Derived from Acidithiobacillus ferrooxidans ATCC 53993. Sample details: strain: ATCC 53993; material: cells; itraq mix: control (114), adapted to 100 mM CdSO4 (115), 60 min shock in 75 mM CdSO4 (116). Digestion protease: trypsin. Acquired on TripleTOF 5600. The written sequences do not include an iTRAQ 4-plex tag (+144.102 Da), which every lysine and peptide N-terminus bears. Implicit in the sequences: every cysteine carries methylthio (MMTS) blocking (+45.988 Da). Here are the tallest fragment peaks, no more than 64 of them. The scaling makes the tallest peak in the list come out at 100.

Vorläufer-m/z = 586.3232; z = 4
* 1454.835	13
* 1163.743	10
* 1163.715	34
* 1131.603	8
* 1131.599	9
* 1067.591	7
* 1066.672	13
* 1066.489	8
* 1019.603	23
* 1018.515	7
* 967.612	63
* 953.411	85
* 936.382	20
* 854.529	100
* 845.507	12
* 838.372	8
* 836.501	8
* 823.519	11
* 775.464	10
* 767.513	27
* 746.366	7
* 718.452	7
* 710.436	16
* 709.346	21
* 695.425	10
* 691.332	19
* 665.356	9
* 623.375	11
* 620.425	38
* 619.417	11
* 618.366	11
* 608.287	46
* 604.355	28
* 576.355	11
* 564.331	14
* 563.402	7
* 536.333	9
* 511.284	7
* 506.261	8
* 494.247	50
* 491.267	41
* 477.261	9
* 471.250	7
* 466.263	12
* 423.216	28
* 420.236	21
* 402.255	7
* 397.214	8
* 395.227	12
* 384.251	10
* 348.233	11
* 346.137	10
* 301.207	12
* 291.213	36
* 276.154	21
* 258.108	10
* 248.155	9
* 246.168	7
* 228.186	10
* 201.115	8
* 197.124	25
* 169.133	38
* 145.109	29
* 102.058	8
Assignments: 145.109 -> tag ion, 248.155 -> a1, 276.154 -> b1, 291.213 -> y1, 384.251 -> y4^2+, 395.227 -> a2, 423.216 -> b2, 466.263 -> a3, 494.247 -> b3, 563.402 -> y2, 608.287 -> b4, 620.425 -> y3, 691.332 -> b5-H2O, 709.346 -> b5, 767.513 -> y4, 836.501 -> y5-H2O, 838.372 -> b6, 854.529 -> y5, 936.382 -> b7-NH3, 953.411 -> b7, 967.612 -> y6, 1066.489 -> b8, 1066.672 -> y7, 1163.743 -> y8
Ranking:
1. MFANTEDLLPVISFGKK [99%]
Mods: only the fixed ones
Elemental formula: C100[13C]9H176N23[15N]3O28S
Intensity explained: 56%
Backbone bonds with an ion: 16 of 16